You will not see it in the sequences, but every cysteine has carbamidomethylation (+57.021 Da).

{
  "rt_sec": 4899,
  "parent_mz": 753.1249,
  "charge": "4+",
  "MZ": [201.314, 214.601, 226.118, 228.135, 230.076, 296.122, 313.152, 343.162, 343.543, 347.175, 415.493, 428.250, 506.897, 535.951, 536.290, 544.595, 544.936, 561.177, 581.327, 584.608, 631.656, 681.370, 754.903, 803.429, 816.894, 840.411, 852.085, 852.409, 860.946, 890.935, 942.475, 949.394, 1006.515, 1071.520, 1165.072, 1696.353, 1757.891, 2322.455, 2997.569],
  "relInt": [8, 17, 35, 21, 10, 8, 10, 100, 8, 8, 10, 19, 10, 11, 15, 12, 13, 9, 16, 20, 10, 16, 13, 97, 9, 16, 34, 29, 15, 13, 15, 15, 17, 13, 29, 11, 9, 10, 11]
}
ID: LNDIPQSTEQYDPFAEHRPPK(lac)IADR, probability 40% or something unlisted, probability 60%
Precursor neutral mass: 3008.470 Da
Fragment assignments:
int PQ: 226.118
b2+: 228.135
int ND: 230.076
int PQS: 313.152
b3+: 343.162
y13+++: 535.951
y13+++ iso1: 536.290
y9++: 581.327
y12++: 754.903
y13++: 803.429
y21+++: 852.085
b8-NH3+: 852.409
y14++: 860.946
y15++: 942.475
y16++: 1006.515
y19++: 1165.072

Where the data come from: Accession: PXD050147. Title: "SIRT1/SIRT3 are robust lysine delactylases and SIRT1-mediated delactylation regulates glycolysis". The origin of the sample is Homo sapiens. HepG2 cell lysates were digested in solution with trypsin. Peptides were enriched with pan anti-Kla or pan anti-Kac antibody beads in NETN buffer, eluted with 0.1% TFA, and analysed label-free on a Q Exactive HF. Sample details: strain: HepG2; material: cells; health: hepatoblastoma; genotype: SIRT1 knockout; extract: lysine lactylation peptide enrichment (pan anti-Kla). Protein cleavage by trypsin. MS/MS on Q Exactive HF, fragmentation by HCD.